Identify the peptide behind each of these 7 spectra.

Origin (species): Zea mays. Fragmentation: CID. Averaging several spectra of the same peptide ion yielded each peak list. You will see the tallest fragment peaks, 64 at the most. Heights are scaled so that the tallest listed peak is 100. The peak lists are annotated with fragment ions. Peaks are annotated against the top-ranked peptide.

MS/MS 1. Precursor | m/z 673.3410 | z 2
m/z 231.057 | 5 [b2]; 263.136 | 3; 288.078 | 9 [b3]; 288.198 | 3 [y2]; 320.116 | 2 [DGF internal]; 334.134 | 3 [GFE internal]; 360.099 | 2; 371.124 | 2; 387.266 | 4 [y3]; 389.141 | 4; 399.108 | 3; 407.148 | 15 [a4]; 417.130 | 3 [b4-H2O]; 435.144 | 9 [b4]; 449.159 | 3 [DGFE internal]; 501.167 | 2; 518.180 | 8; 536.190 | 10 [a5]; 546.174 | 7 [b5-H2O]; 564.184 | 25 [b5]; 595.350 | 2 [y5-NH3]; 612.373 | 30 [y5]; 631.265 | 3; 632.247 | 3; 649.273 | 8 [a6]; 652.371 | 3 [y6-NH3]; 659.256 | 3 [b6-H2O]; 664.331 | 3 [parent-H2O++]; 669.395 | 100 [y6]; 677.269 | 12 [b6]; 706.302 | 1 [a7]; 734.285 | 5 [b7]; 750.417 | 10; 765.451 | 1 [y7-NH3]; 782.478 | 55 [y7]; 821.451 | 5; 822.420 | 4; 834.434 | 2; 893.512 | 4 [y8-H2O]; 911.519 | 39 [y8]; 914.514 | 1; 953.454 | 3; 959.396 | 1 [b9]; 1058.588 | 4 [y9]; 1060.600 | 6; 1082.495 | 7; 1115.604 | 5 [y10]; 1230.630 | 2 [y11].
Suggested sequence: N[Deamidated]DGFEIGPQVLR [near certain]
Modified residues: deamidation on N1 | Bond coverage: 9 of 11

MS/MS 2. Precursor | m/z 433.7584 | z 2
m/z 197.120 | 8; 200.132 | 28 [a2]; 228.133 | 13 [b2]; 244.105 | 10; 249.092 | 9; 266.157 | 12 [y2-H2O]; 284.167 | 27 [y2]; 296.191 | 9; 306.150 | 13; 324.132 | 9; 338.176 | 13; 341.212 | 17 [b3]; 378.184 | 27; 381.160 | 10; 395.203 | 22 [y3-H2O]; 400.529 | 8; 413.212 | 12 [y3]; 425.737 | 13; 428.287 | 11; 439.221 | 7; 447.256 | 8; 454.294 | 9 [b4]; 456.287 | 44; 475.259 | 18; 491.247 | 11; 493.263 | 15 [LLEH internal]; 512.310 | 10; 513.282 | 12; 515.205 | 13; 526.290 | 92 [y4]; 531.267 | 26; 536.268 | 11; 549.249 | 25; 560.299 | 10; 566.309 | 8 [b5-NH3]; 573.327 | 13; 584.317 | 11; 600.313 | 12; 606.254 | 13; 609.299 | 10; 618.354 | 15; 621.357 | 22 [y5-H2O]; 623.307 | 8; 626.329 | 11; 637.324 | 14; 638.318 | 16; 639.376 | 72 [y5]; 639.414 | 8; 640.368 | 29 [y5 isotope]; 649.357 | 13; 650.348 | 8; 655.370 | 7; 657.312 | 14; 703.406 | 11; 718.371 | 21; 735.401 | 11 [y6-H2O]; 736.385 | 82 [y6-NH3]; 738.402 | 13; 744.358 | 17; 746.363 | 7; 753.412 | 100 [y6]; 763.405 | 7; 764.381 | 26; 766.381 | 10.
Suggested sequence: LNLLEHK [near certain]
Modified residues: none | Bond coverage: 5 of 6

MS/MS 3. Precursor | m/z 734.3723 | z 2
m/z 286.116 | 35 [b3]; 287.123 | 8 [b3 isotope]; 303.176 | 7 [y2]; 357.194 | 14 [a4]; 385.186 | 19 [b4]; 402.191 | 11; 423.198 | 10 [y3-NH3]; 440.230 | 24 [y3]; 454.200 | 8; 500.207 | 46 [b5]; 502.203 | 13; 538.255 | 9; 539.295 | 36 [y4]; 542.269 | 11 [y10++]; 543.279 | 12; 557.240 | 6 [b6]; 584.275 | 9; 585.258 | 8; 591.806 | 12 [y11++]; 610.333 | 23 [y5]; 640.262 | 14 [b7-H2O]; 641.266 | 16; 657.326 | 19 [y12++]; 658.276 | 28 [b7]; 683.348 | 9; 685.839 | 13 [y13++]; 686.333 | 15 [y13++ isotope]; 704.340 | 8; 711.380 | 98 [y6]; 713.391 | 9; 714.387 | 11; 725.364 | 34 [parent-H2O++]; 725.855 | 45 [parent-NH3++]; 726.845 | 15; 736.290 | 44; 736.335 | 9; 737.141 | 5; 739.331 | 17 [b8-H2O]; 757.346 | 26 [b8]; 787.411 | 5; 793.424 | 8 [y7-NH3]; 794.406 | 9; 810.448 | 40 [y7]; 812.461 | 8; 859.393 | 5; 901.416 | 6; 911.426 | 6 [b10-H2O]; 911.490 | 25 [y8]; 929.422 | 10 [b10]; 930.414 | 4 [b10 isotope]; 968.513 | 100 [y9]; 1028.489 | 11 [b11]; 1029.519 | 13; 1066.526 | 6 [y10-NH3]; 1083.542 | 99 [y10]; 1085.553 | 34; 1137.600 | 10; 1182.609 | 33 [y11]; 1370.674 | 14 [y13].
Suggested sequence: PGMVDGTVTAVHQR [near certain]
Modified residues: none | Bond coverage: 12 of 13

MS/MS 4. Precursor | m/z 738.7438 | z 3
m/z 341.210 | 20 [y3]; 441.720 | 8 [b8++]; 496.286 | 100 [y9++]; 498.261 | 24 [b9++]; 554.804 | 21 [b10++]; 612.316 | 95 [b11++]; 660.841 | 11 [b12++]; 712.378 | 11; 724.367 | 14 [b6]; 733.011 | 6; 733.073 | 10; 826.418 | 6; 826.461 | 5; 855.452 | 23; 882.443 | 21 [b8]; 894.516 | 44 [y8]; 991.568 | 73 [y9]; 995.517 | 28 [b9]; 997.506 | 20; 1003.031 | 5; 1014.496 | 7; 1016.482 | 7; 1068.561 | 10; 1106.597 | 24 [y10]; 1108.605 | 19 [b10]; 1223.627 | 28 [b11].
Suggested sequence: PIYNHVTGLLDPPELITPPK [very likely]
Modified residues: none | Bond coverage: 7 of 19

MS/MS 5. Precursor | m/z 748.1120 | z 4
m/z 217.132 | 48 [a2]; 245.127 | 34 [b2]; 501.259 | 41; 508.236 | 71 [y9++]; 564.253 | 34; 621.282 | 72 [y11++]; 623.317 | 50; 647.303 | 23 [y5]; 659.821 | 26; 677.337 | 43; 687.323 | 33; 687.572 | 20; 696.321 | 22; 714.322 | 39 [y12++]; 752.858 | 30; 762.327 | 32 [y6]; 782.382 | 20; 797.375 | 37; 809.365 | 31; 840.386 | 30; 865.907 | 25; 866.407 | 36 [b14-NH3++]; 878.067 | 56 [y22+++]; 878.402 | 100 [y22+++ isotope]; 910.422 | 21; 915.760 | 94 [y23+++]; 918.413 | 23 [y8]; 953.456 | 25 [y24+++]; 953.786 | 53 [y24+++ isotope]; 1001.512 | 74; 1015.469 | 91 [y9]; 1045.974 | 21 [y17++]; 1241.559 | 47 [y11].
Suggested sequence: MLLNEGQIHLFEHWPEPGVDDDNKR [very likely]
Modified residues: none | Bond coverage: 10 of 24

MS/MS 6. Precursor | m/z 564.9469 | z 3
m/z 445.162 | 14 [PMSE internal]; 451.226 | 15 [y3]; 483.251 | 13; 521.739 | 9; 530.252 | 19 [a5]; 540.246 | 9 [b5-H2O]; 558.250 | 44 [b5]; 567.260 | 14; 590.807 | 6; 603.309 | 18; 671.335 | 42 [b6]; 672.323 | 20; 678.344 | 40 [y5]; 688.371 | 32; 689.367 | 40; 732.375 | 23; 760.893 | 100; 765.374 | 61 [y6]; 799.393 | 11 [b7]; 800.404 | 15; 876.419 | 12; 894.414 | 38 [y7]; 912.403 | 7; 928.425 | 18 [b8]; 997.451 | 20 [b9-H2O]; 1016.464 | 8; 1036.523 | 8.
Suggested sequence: LPMSEIQESINEFR [very likely]
Modified residues: none | Bond coverage: 6 of 13

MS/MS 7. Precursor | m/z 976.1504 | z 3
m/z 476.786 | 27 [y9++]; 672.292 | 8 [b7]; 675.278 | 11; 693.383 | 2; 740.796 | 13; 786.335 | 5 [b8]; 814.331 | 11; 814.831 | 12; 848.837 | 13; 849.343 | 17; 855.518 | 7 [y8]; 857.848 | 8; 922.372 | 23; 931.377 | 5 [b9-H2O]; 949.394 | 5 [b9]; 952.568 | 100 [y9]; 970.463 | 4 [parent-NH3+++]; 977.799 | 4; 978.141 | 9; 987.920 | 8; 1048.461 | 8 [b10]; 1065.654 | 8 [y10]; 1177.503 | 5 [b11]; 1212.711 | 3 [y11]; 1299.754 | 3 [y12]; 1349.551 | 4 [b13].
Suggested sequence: PADGAM[Oxidation]INYVEGDMFSFIPPAQTVVLK [very likely]
Modified residues: oxidation on M6 | Bond coverage: 11 of 26